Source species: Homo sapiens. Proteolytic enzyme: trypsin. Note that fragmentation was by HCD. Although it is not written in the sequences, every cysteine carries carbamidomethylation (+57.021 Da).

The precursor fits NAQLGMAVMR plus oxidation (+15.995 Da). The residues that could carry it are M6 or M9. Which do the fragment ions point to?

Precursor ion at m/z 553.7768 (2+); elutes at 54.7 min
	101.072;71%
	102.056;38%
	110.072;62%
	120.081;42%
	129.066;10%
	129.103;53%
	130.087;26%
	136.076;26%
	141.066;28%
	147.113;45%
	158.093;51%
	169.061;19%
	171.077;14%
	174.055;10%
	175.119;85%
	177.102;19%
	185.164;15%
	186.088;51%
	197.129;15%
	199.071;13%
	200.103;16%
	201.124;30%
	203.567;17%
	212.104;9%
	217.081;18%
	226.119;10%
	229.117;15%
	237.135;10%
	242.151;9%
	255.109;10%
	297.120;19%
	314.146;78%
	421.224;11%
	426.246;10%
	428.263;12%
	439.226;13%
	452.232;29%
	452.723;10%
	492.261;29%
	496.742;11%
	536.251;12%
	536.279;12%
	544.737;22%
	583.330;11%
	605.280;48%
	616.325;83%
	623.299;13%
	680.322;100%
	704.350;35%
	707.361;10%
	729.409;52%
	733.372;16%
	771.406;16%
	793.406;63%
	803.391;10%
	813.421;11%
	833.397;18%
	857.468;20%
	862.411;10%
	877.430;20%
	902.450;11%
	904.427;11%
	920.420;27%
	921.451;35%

For y3 at 421.224 and y4 at 492.261, M9 gives a match and placement on M6 gives none. Answer: M9 (NAQLGMAVM[+15.9949]R).

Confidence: 98%
Identified fragments:
ion	m/z
y1	175.12
y3	421.22
y4	492.26
y5	623.30
y6	680.32
y7	793.41
b2	186.09
b3	314.15
y4-CH4SO	428.26
y6-CH4SO	616.33
y7-CH4SO	729.41
y8-CH4SO	857.47
y8-NH3 2+	452.72
b2-NH3	169.06
b3-NH3	297.12
a2	158.09
imm. Q	101.07